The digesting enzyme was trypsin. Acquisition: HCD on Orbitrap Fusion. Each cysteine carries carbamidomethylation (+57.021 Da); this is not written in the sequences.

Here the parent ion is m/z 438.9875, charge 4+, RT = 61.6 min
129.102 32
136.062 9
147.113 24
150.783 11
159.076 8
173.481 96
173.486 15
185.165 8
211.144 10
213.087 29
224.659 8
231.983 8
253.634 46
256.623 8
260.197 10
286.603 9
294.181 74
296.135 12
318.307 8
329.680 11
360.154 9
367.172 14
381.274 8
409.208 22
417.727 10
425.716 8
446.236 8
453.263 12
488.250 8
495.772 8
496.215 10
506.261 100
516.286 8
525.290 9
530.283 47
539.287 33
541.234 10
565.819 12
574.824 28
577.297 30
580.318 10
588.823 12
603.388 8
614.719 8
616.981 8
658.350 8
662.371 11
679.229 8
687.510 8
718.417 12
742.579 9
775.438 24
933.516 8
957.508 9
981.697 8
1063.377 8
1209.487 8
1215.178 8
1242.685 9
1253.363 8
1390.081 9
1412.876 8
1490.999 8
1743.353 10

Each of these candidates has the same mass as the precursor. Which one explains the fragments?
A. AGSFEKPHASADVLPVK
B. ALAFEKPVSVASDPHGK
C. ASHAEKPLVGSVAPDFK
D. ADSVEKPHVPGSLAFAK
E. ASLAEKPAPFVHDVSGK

Option C: ASHAEKPLVGSVAPDFK.

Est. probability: 99%
Peaks accounted for:
- y1-H2O, 129.102
- y1, 147.113
- b2, 159.076
- internal PL, 211.144
- internal PD, 213.087
- y4++, 253.634
- y2, 294.181
- b3, 296.135
- y6-H2O++, 329.680
- internal PDF, 360.154
- b4, 367.172
- y3, 409.208
- b8++, 417.727
- y4-H2O, 488.250
- b10++, 495.772
- b5, 496.215
- y4, 506.261
- b11-H2O++, 530.283
- b11++, 539.287
- y5, 577.297
- b12++, 588.823
- y6-H2O, 658.350
- b9, 933.516